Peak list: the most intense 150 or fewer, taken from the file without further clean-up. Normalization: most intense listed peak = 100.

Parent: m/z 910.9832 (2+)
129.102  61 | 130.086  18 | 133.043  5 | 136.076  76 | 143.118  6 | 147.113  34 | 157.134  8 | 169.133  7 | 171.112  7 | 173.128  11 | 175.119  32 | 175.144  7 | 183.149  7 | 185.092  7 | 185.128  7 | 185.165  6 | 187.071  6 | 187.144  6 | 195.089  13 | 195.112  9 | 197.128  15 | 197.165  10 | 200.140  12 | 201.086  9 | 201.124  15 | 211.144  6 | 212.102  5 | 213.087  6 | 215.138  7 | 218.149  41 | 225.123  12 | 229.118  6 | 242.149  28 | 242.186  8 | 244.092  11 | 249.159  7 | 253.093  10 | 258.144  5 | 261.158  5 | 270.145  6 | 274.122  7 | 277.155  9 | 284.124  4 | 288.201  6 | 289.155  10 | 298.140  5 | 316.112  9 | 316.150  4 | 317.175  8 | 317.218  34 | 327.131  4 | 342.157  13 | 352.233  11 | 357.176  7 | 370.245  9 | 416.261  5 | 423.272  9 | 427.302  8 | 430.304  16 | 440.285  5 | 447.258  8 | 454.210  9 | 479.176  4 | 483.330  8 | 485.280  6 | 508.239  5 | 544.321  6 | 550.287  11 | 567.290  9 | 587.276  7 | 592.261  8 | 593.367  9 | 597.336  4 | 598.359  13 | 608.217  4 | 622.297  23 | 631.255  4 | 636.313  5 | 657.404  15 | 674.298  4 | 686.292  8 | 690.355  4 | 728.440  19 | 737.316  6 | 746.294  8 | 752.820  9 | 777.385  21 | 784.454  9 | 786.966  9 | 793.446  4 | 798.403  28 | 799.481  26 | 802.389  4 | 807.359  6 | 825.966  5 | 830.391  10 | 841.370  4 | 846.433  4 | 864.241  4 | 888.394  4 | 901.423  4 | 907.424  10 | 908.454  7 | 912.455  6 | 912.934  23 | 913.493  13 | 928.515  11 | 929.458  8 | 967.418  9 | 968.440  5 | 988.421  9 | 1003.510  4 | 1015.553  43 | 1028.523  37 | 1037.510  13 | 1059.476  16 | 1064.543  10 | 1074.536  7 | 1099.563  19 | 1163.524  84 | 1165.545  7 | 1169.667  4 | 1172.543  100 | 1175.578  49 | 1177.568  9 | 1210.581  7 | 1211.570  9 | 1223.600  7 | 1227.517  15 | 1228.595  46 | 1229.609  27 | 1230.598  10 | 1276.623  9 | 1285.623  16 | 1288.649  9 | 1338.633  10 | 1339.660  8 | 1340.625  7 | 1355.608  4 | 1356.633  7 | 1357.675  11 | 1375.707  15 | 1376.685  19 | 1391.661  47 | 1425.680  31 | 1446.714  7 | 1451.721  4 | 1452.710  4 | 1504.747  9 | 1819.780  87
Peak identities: 136.08 [imm(Y)], 129.10 [y1-H2O+], 1391.66 [b12+], 1228.60 [b11+], 218.15 [y2+], 1028.52 [b9+], 317.22 [y3+], 147.11 [y1+], 1099.56 [b10+], 130.09 [y1-NH3+], 430.30 [y4+], 201.12 [y2-NH3+], 598.36 [b5+], 913.49 [b8+], 1037.51 [y9+], 200.14 [y2-H2O+], 550.29 [b10++], 352.23 [b3-H2O+], 1338.63 [y12+], 1504.75 [b13+], 784.45 [b7+], 1211.57 [b11-NH3+], 370.25 [b3+], 316.11 [EDA internal], 593.37 [y5+], 242.19 [b2+], 447.26 [YIVA internal], 483.33 [b4+], 1223.60 [y11+], 1210.58 [b11-H2O+], 908.45 [y8+], 357.18 [QLD internal], 298.14 [LDS-H2O internal], 479.18 [DAEY internal], 1451.72 [y13+], 316.15 [LDS internal], 793.45 [y7+]
Likeliest peptide: KLQLDSVEDAEYIVAK (0.99)
Mods: none
Precursor error: -2.7 ppm
Intensity explained: 32%
Source protein: 26S proteasome regulatory subunit RPN3 (G4LV41)
Position in protein: 287-302
Species: Schistosoma mansoni
Measured neutral mass: 1819.952 Da
Order taken from the database: K1-L2, S6-V7

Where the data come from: The sample under study is from Schistosoma mansoni. Sample conditions: material: male posterior third (back end); time: adult, 45 days after mouse infection; sex: male. Enzyme: trypsin.